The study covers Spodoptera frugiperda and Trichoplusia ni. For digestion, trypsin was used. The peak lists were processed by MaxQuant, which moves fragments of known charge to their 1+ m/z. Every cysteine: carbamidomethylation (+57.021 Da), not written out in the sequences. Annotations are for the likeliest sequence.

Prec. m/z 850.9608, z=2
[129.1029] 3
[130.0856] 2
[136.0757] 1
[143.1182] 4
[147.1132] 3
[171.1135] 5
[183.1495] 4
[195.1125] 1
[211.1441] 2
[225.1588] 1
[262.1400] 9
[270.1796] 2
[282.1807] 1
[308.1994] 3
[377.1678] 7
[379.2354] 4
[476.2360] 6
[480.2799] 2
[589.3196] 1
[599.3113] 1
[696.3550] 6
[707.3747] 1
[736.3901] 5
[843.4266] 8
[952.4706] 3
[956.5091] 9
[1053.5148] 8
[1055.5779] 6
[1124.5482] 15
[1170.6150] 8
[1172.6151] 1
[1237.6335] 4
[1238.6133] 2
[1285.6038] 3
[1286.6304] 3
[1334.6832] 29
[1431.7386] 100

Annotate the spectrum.
  147.1132 y1 +K
  262.1400 y2 +D
  377.1678 y3 +D
  476.2360 y4 +V
  589.3196 y5 +I
  736.3901 y6 +F
  952.4706 y8 +TD
  1053.5148 y9 +T
  1124.5482 y10 +A
  1237.6335 y11 +L
  1334.6832 y12 +P
  1431.7386 y13 +P
  171.1135 b2 +GL
  270.1796 b3 +V
  129.1029 y1-H2O
  130.0856 y1-NH3
  707.3747 y13-H2O^2
  143.1182 a2
  183.1495 int PL-CO
  195.1125 int PP
  211.1441 int PL
  282.1807 int PLA
  308.1994 int PPL
  379.2354 int PPLA
  480.2799 int PPLAT

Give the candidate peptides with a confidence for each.
GLVPPLATTDFIVDDK
ID confidence: 0.99

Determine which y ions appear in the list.
y1, y2, y3, y4, y5, y6, y8, y9, y10, y11, y12 and y13.